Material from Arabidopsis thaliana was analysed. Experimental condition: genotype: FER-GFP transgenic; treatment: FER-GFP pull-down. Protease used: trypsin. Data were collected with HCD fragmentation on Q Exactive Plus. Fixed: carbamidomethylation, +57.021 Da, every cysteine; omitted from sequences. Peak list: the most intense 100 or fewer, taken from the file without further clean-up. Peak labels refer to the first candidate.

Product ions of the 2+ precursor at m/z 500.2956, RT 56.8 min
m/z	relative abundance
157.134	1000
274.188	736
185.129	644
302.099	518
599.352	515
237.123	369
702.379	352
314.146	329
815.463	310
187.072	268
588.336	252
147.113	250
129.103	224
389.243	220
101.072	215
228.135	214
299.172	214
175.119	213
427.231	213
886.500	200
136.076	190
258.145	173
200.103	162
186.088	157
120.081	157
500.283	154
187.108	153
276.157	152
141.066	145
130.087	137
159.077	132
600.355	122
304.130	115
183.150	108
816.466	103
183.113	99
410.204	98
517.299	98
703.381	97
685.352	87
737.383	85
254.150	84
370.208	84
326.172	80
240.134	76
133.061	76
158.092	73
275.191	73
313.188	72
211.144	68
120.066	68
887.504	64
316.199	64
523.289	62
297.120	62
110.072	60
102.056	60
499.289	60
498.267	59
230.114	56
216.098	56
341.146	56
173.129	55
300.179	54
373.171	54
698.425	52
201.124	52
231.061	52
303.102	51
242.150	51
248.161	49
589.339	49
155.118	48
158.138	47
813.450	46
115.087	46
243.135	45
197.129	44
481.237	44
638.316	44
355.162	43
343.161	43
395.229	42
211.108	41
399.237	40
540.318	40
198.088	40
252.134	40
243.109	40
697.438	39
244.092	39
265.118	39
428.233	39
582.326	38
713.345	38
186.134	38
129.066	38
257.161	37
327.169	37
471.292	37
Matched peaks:
147.113 y1 +K
276.157 y2 +E
389.243 y3 +I
517.299 y4 +Q
588.336 y5 +A
702.379 y6 +N
815.463 y7 +L
886.500 y8 +A
185.129 b2 +LA
129.103 y1-18
130.087 y1-17
258.145 y2-18
499.289 y4-18
685.352 y6-17
395.229 b4-17
157.134 a2
299.172 internal-ALN
313.188 internal-AQI
314.146 internal-NAQ
370.208 internal-ALNA
427.231 internal-LNAQ
101.072 imm. Q
102.056 imm. E
158.138 a2 iso1
186.134 b2 iso1
428.233 internal-LNAQ iso1
589.339 y5 iso1
703.381 y6 iso1
816.466 y7 iso1
887.504 y8 iso1
Possible peptides:
  LALNAQIEK | 99%
Modified residues: none
Chemical formula: C44H78N12O14
Matched intensity: 45%
Cleavage: one end was not made by the enzyme